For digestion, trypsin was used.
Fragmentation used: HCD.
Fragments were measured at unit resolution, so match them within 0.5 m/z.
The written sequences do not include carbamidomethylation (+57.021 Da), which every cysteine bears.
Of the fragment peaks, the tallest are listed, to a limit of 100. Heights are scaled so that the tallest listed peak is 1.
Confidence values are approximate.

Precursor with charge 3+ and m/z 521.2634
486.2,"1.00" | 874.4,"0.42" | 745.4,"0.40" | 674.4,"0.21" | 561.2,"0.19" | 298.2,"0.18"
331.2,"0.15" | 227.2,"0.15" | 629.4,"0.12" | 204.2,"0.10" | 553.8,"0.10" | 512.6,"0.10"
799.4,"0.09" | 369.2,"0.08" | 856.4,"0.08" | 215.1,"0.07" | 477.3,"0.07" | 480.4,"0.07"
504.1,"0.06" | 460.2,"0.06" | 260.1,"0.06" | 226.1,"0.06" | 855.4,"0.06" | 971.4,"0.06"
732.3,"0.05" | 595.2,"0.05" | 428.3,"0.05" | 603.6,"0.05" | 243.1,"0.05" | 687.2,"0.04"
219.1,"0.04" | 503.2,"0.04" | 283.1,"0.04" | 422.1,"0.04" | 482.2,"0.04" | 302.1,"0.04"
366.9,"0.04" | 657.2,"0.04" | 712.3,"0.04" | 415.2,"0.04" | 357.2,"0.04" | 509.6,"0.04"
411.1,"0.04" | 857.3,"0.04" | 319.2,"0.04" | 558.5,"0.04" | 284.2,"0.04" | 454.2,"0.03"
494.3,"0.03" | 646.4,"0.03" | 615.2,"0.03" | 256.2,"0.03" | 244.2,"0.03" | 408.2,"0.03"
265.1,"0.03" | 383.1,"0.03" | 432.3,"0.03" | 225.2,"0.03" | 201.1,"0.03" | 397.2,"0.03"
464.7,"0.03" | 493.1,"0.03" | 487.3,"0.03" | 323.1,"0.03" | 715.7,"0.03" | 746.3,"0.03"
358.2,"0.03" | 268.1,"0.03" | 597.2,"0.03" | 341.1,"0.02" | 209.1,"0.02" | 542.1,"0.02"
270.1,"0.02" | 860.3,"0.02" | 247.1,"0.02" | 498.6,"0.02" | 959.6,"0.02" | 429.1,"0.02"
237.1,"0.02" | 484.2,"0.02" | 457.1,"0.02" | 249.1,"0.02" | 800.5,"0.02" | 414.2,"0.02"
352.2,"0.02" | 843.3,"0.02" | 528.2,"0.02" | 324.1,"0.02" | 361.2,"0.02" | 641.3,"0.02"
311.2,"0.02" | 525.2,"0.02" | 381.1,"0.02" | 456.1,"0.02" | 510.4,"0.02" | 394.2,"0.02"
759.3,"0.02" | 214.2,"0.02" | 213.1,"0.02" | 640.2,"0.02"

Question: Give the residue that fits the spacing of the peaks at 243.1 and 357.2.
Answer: The residue matching the gap of 114.1 is asparagine (N), residue mass 114.0.

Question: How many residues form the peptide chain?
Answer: It has 13 residues.

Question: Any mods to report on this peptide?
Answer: Negative.

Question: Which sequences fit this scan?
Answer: NQNVFVQHYIDGK
Assignment confidence: secure
Could also be: -

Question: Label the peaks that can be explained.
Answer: 204.2 [y2], 243.1 [b2], 298.2 [y5(2+)], 319.2 [y3], 357.2 [b3], 432.3 [y4], 456.1 [b4], 553.8 [y9(2+)]